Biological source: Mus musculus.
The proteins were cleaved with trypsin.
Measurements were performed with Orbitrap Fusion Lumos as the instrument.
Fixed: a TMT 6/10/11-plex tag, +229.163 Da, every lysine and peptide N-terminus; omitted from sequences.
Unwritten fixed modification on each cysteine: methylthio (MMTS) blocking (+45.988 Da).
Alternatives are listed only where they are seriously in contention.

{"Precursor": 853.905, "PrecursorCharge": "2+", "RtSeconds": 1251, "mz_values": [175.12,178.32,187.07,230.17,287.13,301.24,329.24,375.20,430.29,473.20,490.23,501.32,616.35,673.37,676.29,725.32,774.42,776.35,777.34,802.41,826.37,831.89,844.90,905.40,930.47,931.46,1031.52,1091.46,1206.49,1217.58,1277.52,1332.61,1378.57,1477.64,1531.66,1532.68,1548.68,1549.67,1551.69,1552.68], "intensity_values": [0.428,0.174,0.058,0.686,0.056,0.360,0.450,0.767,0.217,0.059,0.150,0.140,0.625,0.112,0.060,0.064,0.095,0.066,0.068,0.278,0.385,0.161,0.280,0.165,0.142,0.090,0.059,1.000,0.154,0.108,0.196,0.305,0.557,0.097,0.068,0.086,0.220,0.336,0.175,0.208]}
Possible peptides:
1. VTADGEQTGQ(+0.98)DAER, 0.98
Mods: deamidation on Q10
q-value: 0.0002
Measured neutral mass: 1705.795 Da
Ions assigned:
| m/z | ion |
|---|---|
| 175.12 | y1 |
| 187.07 | int(AD) |
| 230.17 | tag ion |
| 287.13 | y2-17 |
| 301.24 | a1 |
| 329.24 | b1 |
| 375.20 | y3 |
| 430.29 | b2 |
| 473.20 | y4-17 |
| 490.23 | y4 |
| 501.32 | b3 |
| 616.35 | b4 |
| 673.37 | b5 |
| 676.29 | y6 |
| 774.42 | a6 |
| 777.34 | y7 |
| 802.41 | b6 |
| 844.90 | p-18^2+ |
| 905.40 | y8 |
| 930.47 | b7 |
| 1031.52 | b8 |
| 1091.46 | y10 |
| 1206.49 | y11 |
| 1217.58 | b10 |
| 1277.52 | y12 |
| 1332.61 | b11 |
| 1378.57 | y13 |
| 1532.68 | b13 |